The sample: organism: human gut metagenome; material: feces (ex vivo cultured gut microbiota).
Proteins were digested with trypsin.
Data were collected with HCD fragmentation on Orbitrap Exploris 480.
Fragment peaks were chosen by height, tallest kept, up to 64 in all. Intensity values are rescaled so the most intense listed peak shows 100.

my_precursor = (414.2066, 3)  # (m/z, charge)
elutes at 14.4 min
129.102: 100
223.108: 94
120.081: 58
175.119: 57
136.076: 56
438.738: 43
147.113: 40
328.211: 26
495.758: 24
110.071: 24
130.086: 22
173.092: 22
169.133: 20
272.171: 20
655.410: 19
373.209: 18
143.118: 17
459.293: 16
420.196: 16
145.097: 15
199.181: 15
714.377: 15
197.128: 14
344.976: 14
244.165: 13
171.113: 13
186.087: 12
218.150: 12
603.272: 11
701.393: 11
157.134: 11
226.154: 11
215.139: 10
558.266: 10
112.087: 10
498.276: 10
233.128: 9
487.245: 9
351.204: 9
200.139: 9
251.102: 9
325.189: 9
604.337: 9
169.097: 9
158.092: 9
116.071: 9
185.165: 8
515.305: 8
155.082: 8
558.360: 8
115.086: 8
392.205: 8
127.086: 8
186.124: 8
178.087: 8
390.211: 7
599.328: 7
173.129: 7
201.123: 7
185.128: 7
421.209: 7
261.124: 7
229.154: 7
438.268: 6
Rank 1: SYNPYTPSRR, 99%
PTMs: none; Theoretical neutral mass: 1239.5996 Da; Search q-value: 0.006; Precursor neutral mass: 1239.598 Da
What each peak is:
| m/z | ion |
|---|---|
| 112.087 | Imm-R-NH3 |
| 136.076 | Imm-Y |
| 158.092 | y1-NH3+ |
| 175.119 | y1+ |
| 223.108 | a2+ |
| 251.102 | b2+ |
| 390.211 | y6++ |
| 438.738 | y7++ |
| 487.245 | y8-NH3++ |
| 495.758 | y8++ |
| 498.276 | y4-NH3+ |
| 515.305 | y4+ |
| 599.328 | y5-NH3+ |